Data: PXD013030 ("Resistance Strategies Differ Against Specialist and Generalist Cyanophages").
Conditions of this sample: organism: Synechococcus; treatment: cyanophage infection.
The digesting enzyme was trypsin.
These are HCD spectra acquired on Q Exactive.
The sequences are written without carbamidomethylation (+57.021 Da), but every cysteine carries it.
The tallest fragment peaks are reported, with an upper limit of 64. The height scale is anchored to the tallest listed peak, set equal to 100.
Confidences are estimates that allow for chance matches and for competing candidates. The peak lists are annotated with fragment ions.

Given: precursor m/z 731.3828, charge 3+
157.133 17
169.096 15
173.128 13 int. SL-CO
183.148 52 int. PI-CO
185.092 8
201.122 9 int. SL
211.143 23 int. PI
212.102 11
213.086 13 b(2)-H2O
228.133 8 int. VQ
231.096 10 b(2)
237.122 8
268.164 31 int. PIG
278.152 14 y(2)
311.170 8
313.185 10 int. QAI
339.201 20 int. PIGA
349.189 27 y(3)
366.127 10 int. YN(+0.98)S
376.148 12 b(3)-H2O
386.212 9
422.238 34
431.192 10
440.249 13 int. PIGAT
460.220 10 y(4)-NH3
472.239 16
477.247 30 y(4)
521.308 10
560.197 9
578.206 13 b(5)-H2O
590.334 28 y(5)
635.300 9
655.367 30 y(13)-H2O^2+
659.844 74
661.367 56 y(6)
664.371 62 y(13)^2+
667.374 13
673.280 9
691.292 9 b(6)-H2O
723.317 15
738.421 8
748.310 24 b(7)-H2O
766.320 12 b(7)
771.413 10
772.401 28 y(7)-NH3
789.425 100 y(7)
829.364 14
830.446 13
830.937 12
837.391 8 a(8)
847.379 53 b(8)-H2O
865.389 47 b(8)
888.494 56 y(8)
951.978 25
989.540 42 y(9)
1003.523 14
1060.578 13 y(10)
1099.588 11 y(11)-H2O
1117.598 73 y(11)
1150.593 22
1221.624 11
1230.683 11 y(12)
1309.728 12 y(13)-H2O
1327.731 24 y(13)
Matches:
1. ETYN(+0.98)SLGVPIGATVQAIQAMK (confidence 95%)
Modified residues: deamidation on N4; Formula: C96H158N24O32S; Calculated monoisotopic mass: 2191.1195 Da; Explained intensity: 72%; Cleavages seen: 14 of 20; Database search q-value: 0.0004; Precursor neutral mass: 2191.127 Da; Order taken from the database: E1-T2, Y3-G7, M20-K21